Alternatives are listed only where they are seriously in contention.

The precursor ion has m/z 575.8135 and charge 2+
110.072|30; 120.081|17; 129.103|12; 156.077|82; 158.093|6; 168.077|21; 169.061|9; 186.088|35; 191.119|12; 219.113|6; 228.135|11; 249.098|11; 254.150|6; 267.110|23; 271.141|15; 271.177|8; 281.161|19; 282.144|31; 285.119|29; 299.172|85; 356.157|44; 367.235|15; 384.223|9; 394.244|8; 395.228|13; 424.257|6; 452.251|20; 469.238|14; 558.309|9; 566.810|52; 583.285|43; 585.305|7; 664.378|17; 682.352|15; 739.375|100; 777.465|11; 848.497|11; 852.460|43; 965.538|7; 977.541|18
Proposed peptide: QGLLGVNIAEH
Match confidence: confident
Chemical formula: C50H83N15O16
Calculated mass: 1149.6142 Da
Error: -1.5 ppm
Bond coverage: 9 of 10
Protein's organism: Homo sapiens
Neutral mass: 1149.612 Da
Residues whose order the peaks leave open: Q1-G2
Fragment ions:
| m/z | ion |
|---|---|
| 110.072 | imm. H |
| 156.077 | y(1)+ |
| 158.093 | a(2)+ |
| 168.077 | b(2)-H2O+ |
| 169.061 | b(2)-NH3+ |
| 186.088 | b(2)+ |
| 228.135 | internal NI |
| 267.110 | y(2)-H2O+ |
| 271.141 | internal GVN |
| 271.177 | a(3)+ |
| 281.161 | b(3)-H2O+ |
| 282.144 | b(3)-NH3+ |
| 285.119 | y(2)+ |
| 299.172 | b(3)+ |
| 356.157 | y(3)+ |
| 384.223 | internal LGVN |
| 394.244 | b(4)-H2O+ |
| 395.228 | b(4)-NH3+ |
| 452.251 | b(5)-NH3+ |
| 469.238 | y(4)+ |
| 566.810 | prec-H2O++ |
| 583.285 | y(5)+ |
| 664.378 | b(7)-H2O+ |
| 682.352 | y(6)+ |
| 739.375 | y(7)+ |
| 777.465 | b(8)-H2O+ |
| 848.497 | b(9)-H2O+ |
| 852.460 | y(8)+ |
| 965.538 | y(9)+ |
| 977.541 | b(10)-H2O+ |

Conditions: Sample origin: Homo sapiens. Peptide fragmentation: HCD.